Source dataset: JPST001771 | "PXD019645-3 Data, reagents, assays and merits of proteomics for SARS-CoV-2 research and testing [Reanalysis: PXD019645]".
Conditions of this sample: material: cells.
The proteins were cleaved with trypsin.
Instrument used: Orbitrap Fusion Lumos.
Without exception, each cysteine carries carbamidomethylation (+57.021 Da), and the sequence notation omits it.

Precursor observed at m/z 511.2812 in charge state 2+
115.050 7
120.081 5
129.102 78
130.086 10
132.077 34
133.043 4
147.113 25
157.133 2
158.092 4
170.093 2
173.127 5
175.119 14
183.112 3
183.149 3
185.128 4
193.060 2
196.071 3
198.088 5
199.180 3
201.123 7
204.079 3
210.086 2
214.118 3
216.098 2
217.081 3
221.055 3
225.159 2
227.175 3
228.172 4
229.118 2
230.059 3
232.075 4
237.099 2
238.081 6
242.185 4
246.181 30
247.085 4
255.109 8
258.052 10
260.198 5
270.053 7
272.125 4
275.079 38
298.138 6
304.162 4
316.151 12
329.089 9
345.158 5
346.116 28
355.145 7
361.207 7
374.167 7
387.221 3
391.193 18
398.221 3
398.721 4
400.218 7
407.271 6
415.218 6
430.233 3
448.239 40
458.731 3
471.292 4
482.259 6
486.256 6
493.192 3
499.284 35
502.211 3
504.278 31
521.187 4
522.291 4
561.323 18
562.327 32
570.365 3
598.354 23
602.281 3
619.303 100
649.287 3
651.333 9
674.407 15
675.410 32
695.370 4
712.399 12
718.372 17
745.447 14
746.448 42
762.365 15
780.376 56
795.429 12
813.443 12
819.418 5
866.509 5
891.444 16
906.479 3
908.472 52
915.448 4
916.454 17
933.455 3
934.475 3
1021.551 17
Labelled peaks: 147.113 = y1 +K | 260.198 = y2 +L | 522.291 = y4 +DF | 651.333 = y5 +E | 780.376 = y6 +E | 908.472 = y7 +K | 242.185 = b2 +IK | 762.365 = b6 | 129.102 = y1-H2O | 130.086 = y1-NH3 | 504.278 = y4-H2O | 891.444 = y7-NH3 | 225.159 = b2-NH3 | 482.259 = b4-H2O | 1021.551 = p | 502.211 = internal-KEED | 521.187 = internal-EEDF | 120.081 = immonium F
Assignment: IKEEDFLK (99%)
PTMs: none
Elemental formula: C47H76N10O15
Calculated mass: 1020.5492 Da
Backbone bonds with an ion: 6 of 7
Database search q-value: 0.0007
Measured neutral mass: 1020.548 Da